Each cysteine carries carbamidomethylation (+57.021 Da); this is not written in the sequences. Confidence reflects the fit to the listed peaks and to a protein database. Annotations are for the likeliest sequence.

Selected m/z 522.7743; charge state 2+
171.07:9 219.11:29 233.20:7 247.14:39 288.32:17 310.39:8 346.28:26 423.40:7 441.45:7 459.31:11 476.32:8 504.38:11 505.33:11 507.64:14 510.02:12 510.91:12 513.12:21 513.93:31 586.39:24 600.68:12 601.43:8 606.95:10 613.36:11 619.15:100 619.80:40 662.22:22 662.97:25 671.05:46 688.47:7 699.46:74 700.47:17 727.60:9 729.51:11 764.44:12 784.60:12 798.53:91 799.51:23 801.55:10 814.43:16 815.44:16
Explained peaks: 423.40 -> y3 +LYK; 586.39 -> y4 +Y; 699.46 -> y5 +L; 798.53 -> y6 +V; 247.14 -> b2 +DM; 346.28 -> b3 +V; 459.31 -> b4 +L; 441.45 -> b4-H2O; 219.11 -> a2; 513.93 -> parent-H2O++; 700.47 -> y5 M+1; 799.51 -> y6 M+1
Assignment: DMVLYLYK
Confidence: secure
Calculated monoisotopic mass: 1043.5362 Da | Intensity explained: 43% | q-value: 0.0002 | Residues the ladder does not order: D1-M2, L6-K8

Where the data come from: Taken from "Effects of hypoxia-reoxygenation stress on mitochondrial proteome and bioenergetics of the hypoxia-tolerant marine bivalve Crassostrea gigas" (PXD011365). The biological source of the sample is Magallana gigas. Recorded for this sample: material: gill mitochondria; extract: phosphoprotein-enriched mitochondrial proteins. Protease: trypsin. Fragment tolerance: 0.5 m/z.